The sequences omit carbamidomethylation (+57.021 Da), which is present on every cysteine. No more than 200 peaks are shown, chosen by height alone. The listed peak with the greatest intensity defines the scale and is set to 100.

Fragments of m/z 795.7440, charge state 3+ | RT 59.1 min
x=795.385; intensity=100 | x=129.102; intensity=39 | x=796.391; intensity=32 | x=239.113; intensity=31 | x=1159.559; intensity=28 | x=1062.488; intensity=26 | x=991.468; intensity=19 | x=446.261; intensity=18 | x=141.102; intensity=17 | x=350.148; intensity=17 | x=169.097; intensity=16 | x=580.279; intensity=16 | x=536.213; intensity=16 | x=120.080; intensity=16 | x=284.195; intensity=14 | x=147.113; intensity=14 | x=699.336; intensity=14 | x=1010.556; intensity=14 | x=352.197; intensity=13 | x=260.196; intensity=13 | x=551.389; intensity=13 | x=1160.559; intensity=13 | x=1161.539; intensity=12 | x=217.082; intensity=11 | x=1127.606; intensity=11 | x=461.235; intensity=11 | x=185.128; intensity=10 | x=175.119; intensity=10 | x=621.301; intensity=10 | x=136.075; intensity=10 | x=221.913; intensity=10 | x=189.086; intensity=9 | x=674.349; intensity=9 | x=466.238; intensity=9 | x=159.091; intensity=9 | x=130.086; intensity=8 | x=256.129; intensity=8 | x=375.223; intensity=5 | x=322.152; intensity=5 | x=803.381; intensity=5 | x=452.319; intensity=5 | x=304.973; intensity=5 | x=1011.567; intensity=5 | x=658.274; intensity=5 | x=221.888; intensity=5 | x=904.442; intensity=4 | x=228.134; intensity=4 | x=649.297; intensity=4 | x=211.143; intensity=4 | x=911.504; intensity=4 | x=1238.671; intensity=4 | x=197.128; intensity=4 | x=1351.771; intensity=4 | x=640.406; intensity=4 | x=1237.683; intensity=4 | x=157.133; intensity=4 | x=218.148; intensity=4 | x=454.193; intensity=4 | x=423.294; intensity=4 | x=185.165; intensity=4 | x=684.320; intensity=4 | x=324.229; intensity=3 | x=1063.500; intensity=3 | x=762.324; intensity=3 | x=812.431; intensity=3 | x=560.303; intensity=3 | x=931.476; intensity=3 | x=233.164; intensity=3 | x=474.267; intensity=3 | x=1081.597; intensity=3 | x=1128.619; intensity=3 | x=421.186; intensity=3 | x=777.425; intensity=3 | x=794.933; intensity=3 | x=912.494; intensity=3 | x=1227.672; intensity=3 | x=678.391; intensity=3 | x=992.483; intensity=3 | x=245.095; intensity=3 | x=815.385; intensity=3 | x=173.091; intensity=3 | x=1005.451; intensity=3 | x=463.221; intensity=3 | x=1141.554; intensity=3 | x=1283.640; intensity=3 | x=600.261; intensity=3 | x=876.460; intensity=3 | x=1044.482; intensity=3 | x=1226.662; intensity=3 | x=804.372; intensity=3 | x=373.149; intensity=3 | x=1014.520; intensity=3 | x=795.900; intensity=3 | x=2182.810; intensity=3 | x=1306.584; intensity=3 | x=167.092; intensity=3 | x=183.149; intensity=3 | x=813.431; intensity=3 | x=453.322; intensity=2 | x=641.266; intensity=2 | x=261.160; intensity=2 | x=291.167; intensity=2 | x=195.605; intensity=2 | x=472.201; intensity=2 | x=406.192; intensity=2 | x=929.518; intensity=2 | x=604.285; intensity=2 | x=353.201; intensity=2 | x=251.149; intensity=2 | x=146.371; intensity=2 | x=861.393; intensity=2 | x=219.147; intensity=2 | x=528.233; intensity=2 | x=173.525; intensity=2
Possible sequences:
1. SEATTWKPLLVPASTENVNEAK 99%
Mods: none; Calculated mass: 2384.2224 Da; Precursor error: -5.1 ppm; Neutral mass: 2384.210 Da; Order not shown by the fragments: S1-E2, A3-K7, P8-L9, N19-E20
Peak identities: 129.102 = y1-H2O; 130.086 = y1-NH3; 147.113 = y1; 159.091 = immonium W; 189.086 = a2; 217.082 = b2; 218.148 = y2; 256.129 = internal-PAS; 324.229 = internal-PLL; 423.294 = internal-PLLV; 461.235 = y4; 472.201 = b5-H2O; 560.303 = y5; 580.279 = y11++; 600.261 = internal-PASTEN; 621.301 = y12-NH3++; 658.274 = b6-H2O; 674.349 = y6; 803.381 = y7; 804.372 = b7; 904.442 = y8; 991.468 = y9; 1014.520 = b9; 1044.482 = y10-H2O; 1062.488 = y10; 1063.500 = y10 isotope; 1127.606 = b10; 1128.619 = b10 isotope; 1141.554 = y11-H2O; 1159.559 = y11; 1160.559 = y11 isotope; 1226.662 = b11; 1227.672 = b11 isotope

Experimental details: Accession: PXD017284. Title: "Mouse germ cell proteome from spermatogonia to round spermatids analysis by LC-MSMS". Organism of origin: Mus musculus. Recorded for this sample: material: male germ cells; fraction: fraction 4. Protein digestion was performed with trypsin. The fragmentation method was HCD, and the measurements were made on Q Exactive HF.